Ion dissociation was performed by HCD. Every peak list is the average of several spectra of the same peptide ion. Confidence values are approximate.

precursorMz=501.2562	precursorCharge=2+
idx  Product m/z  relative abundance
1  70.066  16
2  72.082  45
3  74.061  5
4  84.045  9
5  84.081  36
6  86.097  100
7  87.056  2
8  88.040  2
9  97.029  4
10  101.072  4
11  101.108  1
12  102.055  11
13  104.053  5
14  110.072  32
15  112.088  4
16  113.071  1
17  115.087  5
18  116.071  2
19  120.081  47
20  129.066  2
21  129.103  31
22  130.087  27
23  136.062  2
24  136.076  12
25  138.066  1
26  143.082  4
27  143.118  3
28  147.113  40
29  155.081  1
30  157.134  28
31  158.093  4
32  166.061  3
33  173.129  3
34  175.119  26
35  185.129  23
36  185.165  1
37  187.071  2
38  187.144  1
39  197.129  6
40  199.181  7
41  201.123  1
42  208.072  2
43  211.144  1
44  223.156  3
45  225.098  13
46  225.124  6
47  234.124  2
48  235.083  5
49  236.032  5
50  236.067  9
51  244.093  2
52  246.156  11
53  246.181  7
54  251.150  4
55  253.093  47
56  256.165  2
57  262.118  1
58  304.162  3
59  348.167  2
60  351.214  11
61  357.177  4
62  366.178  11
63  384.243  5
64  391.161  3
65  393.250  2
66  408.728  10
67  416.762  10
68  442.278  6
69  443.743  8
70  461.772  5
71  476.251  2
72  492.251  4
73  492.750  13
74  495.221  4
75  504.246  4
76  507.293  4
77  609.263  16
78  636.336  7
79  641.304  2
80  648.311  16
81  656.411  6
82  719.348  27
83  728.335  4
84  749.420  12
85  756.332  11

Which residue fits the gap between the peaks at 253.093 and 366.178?
Here the gap is 113.085, a match for leucine or isoleucine (L/I) with its residue mass of 113.084.

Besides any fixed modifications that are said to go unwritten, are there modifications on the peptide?
The answer is no.

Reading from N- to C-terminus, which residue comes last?
Lysine (K).

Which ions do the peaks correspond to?
y1 +K 147.113; y2 +V 246.181; y3 +F 393.250; y4 +N 507.293; y5 +E 636.336; y6 +L 749.420; y7 2+ +H 443.743; b2 +DH 253.093; b3 +L 366.178; b4 +E 495.221; b5 +N 609.263; b6 +F 756.332; y1-H2O 129.103; y1-NH3 130.087; b2-H2O 235.083; b3-H2O 348.167; a1 88.040; a2 225.098; a6 728.335; p-H2O 2+ 492.251; internal-HL-CO 223.156; internal-NF-CO 234.124; internal-EN 244.093; internal-HL 251.150; internal-NF 262.118; internal-LEN 357.177; internal-ENF 391.161; internal-LENF 504.246; imm(V) 72.082; imm(E-H2O) 84.045; imm(K-NH3) 84.081; imm(L/I) 86.097; imm(N) 87.056; imm(K) 101.108; imm(E) 102.055; imm(H) 110.072; imm(F) 120.081

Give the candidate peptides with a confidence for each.
- DHLENFVK: 0.99